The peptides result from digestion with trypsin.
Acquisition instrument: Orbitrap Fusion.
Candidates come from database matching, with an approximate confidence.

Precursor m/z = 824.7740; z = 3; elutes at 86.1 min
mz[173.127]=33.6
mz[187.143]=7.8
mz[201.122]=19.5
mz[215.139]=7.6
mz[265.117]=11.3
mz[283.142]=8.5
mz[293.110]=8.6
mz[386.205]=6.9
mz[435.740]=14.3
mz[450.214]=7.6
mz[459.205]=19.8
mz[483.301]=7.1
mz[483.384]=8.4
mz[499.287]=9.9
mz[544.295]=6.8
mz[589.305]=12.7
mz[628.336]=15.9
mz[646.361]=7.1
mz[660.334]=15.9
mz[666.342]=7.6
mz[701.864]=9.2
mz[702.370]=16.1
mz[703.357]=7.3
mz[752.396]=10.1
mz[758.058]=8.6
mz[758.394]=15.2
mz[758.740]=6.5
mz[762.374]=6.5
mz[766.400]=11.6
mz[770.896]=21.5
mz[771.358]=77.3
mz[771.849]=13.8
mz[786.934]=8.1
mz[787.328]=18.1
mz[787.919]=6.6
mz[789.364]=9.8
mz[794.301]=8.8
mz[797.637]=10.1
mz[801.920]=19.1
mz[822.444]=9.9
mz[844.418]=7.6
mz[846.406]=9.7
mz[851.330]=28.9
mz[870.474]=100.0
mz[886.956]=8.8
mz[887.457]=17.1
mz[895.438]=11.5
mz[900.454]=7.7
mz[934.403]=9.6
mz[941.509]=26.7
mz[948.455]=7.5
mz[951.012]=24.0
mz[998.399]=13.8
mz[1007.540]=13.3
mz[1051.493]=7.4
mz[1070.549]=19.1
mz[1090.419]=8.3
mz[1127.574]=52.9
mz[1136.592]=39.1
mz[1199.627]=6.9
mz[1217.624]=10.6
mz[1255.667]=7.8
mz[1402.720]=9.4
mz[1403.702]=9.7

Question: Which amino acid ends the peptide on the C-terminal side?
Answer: Arginine (R).

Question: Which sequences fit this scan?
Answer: TVEEIKEAGLFKGEAPIASAQGAR (confident)

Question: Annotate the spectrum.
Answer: 173.13 (a2); 201.12 (b2); 435.74 (y9++); 459.21 (b4); 589.31 (y6); 628.34 (y13++); 660.33 (y7); 701.86 (y14++); 766.40 (b14++); 786.93 (y16++); 801.92 (b15++); 822.44 (y17++); 870.47 (y9); 886.96 (y18++); 887.46 (y18++ M+1); 900.45 (b8); 941.51 (y10); 951.01 (y19++); 1007.54 (y20++); 1070.55 (y11); 1127.57 (y12); 1136.59 (y22++); 1199.63 (b11-H2O); 1217.62 (b11); 1255.67 (y13); 1402.72 (y14)

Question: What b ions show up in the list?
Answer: b2, b4, b8, b11, b14 and b15.

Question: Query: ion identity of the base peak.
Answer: What appears at m/z 870.474 is y9, namely the last 9 residues (PIASAQGAR), charge 1+.

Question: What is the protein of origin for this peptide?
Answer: Glycine C-acetyltransferase (kbl, C0D4F1, [Clostridium] asparagiforme), residues 14 to 37.